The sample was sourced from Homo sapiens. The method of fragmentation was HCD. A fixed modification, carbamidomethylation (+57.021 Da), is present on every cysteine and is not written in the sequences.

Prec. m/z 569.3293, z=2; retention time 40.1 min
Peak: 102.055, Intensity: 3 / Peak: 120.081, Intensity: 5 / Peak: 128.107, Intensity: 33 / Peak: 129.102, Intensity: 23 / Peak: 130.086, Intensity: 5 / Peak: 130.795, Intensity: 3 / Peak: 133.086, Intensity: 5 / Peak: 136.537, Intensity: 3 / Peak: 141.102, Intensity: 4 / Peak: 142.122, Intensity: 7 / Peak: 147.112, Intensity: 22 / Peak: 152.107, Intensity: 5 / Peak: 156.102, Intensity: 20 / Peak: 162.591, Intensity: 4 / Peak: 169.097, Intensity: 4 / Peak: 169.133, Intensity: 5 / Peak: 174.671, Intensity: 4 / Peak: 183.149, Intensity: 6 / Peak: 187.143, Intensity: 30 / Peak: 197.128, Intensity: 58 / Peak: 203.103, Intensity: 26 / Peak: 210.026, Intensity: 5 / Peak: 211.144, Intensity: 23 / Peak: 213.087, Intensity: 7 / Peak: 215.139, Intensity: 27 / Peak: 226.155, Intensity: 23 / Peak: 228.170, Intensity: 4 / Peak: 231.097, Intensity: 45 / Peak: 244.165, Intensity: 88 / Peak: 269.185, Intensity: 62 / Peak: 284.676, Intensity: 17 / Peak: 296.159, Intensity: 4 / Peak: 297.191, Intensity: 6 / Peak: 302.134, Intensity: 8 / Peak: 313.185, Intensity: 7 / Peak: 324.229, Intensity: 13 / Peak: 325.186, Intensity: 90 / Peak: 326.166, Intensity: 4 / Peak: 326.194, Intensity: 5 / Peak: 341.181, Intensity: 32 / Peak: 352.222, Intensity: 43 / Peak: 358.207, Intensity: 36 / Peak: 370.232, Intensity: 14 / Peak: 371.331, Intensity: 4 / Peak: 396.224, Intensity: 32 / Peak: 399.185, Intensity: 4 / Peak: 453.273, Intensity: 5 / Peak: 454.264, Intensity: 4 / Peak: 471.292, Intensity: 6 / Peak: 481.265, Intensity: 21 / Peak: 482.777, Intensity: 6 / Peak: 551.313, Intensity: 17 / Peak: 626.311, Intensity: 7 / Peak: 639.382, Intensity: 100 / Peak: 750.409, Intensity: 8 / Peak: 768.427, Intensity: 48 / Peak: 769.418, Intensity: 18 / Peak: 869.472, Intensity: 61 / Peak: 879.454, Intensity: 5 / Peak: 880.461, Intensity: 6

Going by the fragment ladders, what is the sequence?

Precursor record: m/z 569.3293 | charge 2+ | neutral mass 1136.644 Da.

y series, read from the C-terminus, beginning at water plus a proton (19.018):
y1 147.112: +128.094 = K
y2 244.165: +97.053 = P
y3 358.207: +114.042 = N
y4 471.292: +113.085 = L/I
y6 639.382: +168.090 = possibly A + P (order not shown)
y7 768.427: +129.045 = E
y8 869.472: +101.045 = T
Whole peptide (MH+) minus the last y ion: 268.18 = an open gap

For the b series, read from the N-terminus and start from a proton (1.007):
b1 156.102: +155.095 = L/I with the terminal +42.01
b2 269.185: +113.083 = L/I
b3 370.232: +101.047 = T

These steps get as far as (ac)-LLTE[gap 168.090]LNPK, leaving the gaps open. I and L are not distinguished.

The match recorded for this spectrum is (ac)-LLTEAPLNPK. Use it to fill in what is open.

168.090 Da is AP, whose residues add up to 168.090.
Its calculated mass is 1136.644 Da, and the precursor gives 1136.644.

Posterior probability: 99%
Fragment matches:
- imm E, 102.055
- a_1, 128.107
- y_1-H2O, 129.102
- y_1-NH3, 130.086
- internal AP-CO, 141.102
- y_1, 147.112
- b_1, 156.102
- internal AP, 169.097
- internal PL-CO, 183.149
- internal LT-CO, 187.143
- internal LT-H2O, 197.128
- internal TE-CO, 203.103
- internal PL, 211.144
- internal TE-H2O, 213.087
- internal LT, 215.139
- y_2-H2O, 226.155
- internal TE, 231.097
- y_2, 244.165
- b_2, 269.185
- y_5++, 284.676
- internal TEA, 302.134
- internal PLN, 325.186
- y_3-NH3, 341.181
- b_3-H2O, 352.222
- y_3, 358.207
- b_3, 370.232
- internal APLN, 396.224
- internal TEAP, 399.185
- y_4-NH3, 454.264
- y_4, 471.292
- b_4-H2O, 481.265
- y_9-H2O++, 482.777
- y_5-NH3, 551.313
- y_6, 639.382
- y_7-H2O, 750.409
- y_7, 768.427
- y_8, 869.472